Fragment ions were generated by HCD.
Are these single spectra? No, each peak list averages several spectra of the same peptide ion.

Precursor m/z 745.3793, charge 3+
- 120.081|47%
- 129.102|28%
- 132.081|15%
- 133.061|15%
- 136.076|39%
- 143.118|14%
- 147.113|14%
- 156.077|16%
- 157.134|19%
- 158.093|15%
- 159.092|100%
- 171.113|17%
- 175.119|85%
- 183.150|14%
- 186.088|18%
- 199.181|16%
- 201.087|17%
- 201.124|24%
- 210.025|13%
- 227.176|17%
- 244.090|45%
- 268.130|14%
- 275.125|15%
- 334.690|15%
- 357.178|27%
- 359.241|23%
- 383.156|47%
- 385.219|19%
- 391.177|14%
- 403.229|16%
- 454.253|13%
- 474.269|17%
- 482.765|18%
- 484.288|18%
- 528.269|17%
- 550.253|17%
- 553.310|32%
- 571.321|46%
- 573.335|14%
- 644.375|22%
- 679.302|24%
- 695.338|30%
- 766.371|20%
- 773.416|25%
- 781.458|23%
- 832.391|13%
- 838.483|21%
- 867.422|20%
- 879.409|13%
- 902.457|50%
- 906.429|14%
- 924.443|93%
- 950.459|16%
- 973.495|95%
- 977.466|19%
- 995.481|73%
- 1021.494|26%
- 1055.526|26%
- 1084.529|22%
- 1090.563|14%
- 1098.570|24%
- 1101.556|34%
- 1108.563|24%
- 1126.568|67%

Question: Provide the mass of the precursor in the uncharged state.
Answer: It comes to 2233.116 Da, via (m/z − 1.00728) × 3.

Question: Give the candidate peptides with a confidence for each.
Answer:
1) RLDVSPLGC[Carbamidomethyl]GALAGTAYEIDR - 0.99

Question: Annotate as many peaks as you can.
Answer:
  924.443 y8
  175.119 y1
  995.481 y9
  1126.568 b11
  571.321 b5
  136.076 immonium Y
  553.310 b5-H2O
  695.338 y5
  1055.526 b10
  1098.570 a11
  1108.563 y10
  781.458 b7
  838.483 b8
  867.422 y7
  766.371 y6
  977.466 y9-H2O
  385.219 b3
  484.288 b4
  171.113 LG internal
  528.269 b10++
  403.229 y3
  334.690 b6++
  158.093 y1-NH3
  906.429 y8-H2O
  143.118 LG-CO internal
  1090.563 y10-H2O

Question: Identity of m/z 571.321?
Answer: Ion b5 is the peak at m/z 571.321: the first 5 residues (RLDVS), charge 1+.

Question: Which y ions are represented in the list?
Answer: y1, y3, y5, y6, y7, y8, y9 and y10.

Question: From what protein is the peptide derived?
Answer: Argininosuccinate lyase (argH, P11447), residues 189 to 209.

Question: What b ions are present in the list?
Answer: b3, b4, b5, b6, b7, b8, b10 and b11.